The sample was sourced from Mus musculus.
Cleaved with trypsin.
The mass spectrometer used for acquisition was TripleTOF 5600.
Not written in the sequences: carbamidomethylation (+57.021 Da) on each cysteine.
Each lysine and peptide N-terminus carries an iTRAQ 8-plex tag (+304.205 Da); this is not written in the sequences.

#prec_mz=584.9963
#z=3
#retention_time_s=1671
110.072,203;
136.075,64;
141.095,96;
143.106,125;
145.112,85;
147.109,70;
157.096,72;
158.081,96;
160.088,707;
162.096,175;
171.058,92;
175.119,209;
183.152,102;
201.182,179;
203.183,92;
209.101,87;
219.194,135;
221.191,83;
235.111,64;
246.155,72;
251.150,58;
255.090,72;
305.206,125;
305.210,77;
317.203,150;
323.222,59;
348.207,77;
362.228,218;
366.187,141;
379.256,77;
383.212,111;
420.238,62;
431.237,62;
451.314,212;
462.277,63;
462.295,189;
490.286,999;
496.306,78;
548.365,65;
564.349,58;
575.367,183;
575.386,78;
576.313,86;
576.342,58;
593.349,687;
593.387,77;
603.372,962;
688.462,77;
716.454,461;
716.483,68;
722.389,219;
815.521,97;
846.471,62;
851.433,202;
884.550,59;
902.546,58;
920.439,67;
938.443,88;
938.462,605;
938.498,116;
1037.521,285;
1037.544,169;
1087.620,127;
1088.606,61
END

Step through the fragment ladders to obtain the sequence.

The precursor ion (m/z 584.9963, charge 3+) has a neutral mass of 1751.967 Da.

Take water plus a proton (19.018) as the start and read the y series from the C-terminus:
y1 175.119: +156.101 = R
y2 246.155: +71.036 = A
y3 383.212: +137.057 = H
y5 593.349: +210.137 = maybe L/I + P; order not shown
y6 722.389: +129.040 = E
y7 851.433: +129.044 = E
y8 938.462: +87.029 = S
y9 1037.544: +99.082 = V
The gap from the last y ion to the whole peptide (MH+) is 715.43, which corresponds to an unassigned stretch

b ladder, read from the N-terminal end, beginning with a proton (1.007):
b1 362.228: +361.221 = G with the terminal +304.21
b2 490.286: +128.058 = Q
b3 603.372: +113.086 = L/I
b4 716.454: +113.082 = L/I
b5 815.521: +99.067 = V
b6 902.546: +87.025 = S

Together the steps give GQLLVSEE{210.137}HAR, with each open stretch written as its mass. Leu and Ile weigh the same, so both are written L.

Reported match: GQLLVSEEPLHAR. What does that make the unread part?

Gap 210.137 -> PL (210.137)
Peptide mass: 1751.984 Da (calculated).

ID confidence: near certain, 99%
What each peak is:
110.072 → immonium H
175.119 → y1
209.101 → HA internal
246.155 → y2
251.150 → LH internal
305.210 → tag ion
362.228 → b1
366.187 → y3-NH3
383.212 → y3
462.295 → a2
490.286 → b2
575.386 → a3
576.313 → y5-NH3
593.349 → y5
603.372 → b3
688.462 → a4
716.454 → b4
722.389 → y6
815.521 → b5
851.433 → y7
884.550 → b6-H2O
902.546 → b6
920.439 → y8-H2O
938.462 → y8
1037.544 → y9